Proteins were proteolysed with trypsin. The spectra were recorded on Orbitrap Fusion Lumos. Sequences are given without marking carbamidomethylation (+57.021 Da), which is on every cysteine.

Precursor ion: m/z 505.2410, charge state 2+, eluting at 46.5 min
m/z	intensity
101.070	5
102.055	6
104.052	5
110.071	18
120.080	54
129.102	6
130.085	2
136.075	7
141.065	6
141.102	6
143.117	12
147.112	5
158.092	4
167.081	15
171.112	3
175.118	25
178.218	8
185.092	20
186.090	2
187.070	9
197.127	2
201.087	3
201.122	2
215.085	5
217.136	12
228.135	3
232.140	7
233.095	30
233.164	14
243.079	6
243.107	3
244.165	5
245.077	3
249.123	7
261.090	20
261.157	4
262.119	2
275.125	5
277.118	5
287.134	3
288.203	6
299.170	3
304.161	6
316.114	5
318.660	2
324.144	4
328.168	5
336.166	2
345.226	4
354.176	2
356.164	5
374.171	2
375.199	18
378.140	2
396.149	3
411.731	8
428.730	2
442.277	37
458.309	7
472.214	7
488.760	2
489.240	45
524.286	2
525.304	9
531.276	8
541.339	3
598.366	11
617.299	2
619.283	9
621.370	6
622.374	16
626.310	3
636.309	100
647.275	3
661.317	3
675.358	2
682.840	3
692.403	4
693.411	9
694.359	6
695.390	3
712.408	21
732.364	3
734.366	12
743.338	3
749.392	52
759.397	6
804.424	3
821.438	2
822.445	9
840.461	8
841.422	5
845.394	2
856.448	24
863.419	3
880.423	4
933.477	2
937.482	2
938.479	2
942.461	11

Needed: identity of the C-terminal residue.
That is arginine (R).

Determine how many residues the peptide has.
8 residues long.

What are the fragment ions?
- 636.309: y5
- 120.080: immonium F
- 749.392: y6
- 489.240: y4
- 233.095: a2
- 175.118: y1
- 261.090: b2
- 375.199: y3
- 233.164: internal IF-CO
- 619.283: y5-NH3
- 472.214: y4-NH3
- 243.079: b2-H2O
- 102.055: a1
- 304.161: y2
- 356.164: b3-H2O
- 104.052: immonium M
- 261.157: internal IF
- 158.092: y1-NH3
- 201.087: internal AE
- 287.134: y2-NH3
- 732.364: y6-NH3
- 318.660: y5²⁺
- 262.119: internal FN
- 374.171: b3

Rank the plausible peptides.
EMIFNAER (confident, 99%)
Apparently also in the isolation window: ADEAYLIGR (2+), giving b2 187.070, y2 232.140, b3 316.114, y3 345.226, y4 458.309, y5 621.370, y6 692.403